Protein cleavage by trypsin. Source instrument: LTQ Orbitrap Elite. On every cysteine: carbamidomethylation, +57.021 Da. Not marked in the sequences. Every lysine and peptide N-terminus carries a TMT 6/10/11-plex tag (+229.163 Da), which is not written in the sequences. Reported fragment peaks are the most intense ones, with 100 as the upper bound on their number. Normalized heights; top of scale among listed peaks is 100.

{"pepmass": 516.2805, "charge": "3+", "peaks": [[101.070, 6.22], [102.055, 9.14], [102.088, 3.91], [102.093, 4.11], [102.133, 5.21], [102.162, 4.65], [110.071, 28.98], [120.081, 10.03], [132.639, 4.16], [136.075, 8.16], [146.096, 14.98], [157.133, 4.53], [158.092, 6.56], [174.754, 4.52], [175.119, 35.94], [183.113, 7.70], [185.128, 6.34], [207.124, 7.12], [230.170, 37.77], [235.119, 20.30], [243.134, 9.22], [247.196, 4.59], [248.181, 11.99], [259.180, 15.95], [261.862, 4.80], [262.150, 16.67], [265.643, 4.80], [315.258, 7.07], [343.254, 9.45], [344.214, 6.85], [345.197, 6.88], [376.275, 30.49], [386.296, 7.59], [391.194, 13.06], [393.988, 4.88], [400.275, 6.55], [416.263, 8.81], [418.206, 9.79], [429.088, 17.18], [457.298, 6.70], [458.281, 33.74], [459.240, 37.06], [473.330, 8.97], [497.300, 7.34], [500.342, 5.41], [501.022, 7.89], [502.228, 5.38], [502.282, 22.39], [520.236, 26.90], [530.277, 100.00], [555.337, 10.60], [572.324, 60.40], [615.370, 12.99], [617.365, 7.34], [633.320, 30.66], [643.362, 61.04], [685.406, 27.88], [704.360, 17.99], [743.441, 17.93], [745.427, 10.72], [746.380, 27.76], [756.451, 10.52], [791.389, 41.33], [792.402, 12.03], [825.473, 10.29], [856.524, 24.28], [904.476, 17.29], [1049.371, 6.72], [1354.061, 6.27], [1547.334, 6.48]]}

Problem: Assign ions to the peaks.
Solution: y1 +R at 175.119 | y2 +S at 262.150 | y3 +E at 391.194 | y4 +E at 520.236 | y5 +I at 633.320 | y6 +A at 704.360 | y7 +S at 791.389 | y8 +L at 904.476 | b1 +D at 345.197 | b2 +N at 459.240 | b3 +A at 530.277 | b4 +L at 643.362 | b5 +L at 756.451 | y1-NH3 at 158.092 | y4-H2O at 502.228 | b6-H2O at 825.473 | a3 at 502.282 | a4 at 615.370 | int. AL-CO at 157.133 | int. AL at 185.128 | int. IE at 243.134 | imm. E at 102.055 | intact tag at 230.170

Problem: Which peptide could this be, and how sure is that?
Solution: DNALLSAIEESR
Confidence: very high

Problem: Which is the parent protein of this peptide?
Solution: Nuclear pore complex protein Nup93 (Nup93, Q66HC5), residues 107 to 118.